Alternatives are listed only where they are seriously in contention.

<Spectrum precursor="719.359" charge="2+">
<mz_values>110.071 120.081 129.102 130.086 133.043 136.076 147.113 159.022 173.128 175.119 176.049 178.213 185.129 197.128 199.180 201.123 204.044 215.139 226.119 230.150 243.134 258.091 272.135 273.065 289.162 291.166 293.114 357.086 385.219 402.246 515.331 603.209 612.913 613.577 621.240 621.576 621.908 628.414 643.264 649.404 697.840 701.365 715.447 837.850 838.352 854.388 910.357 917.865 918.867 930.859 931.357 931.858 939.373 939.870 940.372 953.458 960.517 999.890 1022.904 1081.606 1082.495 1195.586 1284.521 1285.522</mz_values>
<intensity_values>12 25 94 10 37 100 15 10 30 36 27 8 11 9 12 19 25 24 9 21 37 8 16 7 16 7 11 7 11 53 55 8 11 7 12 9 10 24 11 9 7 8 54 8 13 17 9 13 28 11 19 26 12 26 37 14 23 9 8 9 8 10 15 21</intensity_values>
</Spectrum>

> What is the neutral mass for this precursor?
1436.703 Da. Working: subtract the proton mass 1.00728 from the m/z, then multiply by 2.

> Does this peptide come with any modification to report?
Yes. The peptide carries the following: phosphorylation on S5 and deamidation on N6.

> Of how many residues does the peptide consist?
11 amino acid residues.

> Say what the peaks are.
175.12 [y1+] | 402.25 [y3+] | 515.33 [y4+] | 953.46 [y7+] | 1195.59 [y9+] | 243.13 [b2+] | 385.22 [y3-NH3+] | 215.14 [a2+]

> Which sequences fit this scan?
ELEIS[+79.9663]N[+0.9840]RIVQR 85%; ELEIS[+79.9663]NR[+0.9840]IVQR 10%
The peaks do not settle the modification site.

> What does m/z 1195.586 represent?
The ion at m/z 1195.586 is y9+, corresponding to the last 9 residues (EISNRIVQR), charge 1+.

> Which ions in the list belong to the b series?
b2.